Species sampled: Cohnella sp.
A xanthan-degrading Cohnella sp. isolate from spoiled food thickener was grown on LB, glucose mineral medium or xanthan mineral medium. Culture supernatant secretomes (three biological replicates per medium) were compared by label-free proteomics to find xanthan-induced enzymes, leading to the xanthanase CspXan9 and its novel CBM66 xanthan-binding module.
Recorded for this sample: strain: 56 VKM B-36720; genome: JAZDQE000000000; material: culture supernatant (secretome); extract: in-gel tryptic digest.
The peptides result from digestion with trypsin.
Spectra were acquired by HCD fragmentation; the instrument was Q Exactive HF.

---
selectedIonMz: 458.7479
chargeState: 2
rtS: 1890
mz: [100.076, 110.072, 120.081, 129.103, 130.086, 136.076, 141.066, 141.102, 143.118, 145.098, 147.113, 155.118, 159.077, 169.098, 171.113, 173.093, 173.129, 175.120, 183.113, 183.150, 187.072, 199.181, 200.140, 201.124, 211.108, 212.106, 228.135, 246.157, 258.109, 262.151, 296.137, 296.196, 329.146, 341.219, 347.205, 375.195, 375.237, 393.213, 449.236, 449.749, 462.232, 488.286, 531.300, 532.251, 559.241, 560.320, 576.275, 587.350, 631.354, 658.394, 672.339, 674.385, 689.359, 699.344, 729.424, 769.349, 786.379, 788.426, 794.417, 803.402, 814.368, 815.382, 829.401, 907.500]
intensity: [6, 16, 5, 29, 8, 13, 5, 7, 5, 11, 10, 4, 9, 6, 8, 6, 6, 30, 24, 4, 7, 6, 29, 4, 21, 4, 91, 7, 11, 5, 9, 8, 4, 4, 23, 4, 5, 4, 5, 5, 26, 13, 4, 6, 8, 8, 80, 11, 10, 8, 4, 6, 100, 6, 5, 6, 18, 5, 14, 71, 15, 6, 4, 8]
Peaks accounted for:
- internal TA-CO, 145.10
- internal TA, 173.09
- y1, 175.12
- a2, 200.14
- b2-NH3, 211.11
- b2, 228.14
- y2, 246.16
- b3, 341.22
- y3, 347.21
- y4, 462.23
- y5, 576.28
- y6-NH3, 672.34
- y6, 689.36
- y7-NH3, 786.38
- y7, 803.40
Hits:
- ININDTAR [99%]
Mods: none
Formula: C37H65N13O14
Calculated mass: 915.4774 Da
Error: +4.2 ppm
Share of listed intensity explained: 57%
Cleavages seen: 7 of 7
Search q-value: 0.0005
Neutral mass: 915.481 Da
Residues the ladder does not order: none